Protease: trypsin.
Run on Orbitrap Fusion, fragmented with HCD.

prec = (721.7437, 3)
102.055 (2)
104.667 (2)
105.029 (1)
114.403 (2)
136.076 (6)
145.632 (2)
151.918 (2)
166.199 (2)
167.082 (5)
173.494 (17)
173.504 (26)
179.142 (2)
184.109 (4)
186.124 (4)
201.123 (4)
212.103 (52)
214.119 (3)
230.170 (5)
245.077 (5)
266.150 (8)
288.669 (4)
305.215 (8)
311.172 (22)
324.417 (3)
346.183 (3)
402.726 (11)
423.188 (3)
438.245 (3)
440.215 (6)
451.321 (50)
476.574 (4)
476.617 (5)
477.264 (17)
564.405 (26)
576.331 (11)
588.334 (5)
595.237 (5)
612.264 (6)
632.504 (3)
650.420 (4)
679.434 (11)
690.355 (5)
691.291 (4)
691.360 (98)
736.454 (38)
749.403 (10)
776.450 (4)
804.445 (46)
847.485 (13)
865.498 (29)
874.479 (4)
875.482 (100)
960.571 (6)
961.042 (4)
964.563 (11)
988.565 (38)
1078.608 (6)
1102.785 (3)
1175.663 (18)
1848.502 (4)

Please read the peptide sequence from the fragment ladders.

A neutral mass of 2162.209 Da follows from the precursor at m/z 721.7437 with charge 3+.

y series, C-terminal end first, starting from the mass of water plus a proton (19.018):
y1 451.321: +432.303 = K(+304.21)
y2 564.405: +113.084 = L/I
y3 679.434: +115.029 = D
y4 736.454: +57.020 = G
y5 865.498: +129.044 = E
y6 964.563: +99.065 = V
y7 1078.608: +114.045 = N
y8 1175.663: +97.055 = P
Whole peptide (MH+) minus the last y ion: 987.55 = a gap, not read here

b-ion series, N-terminus onward, starting at 1.007 (a proton):
b2 477.264: +476.257 = a gap consistent with D + G, after taking off the terminal +304.21
b3 576.331: +99.067 = V
b4 691.360: +115.029 = D
b5 804.445: +113.085 = L/I
b6 875.482: +71.037 = A
b7 988.565: +113.083 = L/I

Together the steps give {476.257}VDLALPNVEGDLK[TMTpro], with each open stretch written as its mass. L stands for leucine or isoleucine, which have the same mass.

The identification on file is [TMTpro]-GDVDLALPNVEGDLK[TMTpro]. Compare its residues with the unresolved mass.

[TMTpro]-GD weighs 476.256, for the gap of 476.257.
The whole peptide comes to 2162.208 Da, against 2162.209 measured.

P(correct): 99%
Identified fragments: 451.321 y1, 564.405 y2, 679.434 y3, 736.454 y4, 865.498 y5, 964.563 y6, 1078.608 y7, 1175.663 y8, 588.334 y8^2, 477.264 b2, 576.331 b3, 691.360 b4, 804.445 b5, 875.482 b6, 988.565 b7, 847.485 y5-H2O, 776.450 a5, 960.571 a7, 184.109 internal PN-CO, 186.124 internal NV-CO, 212.103 internal PN, 214.119 internal NV, 311.172 internal PNV, 440.215 internal PNVE, 612.264 internal PNVEGD, 102.055 immonium E, 305.215 whole tag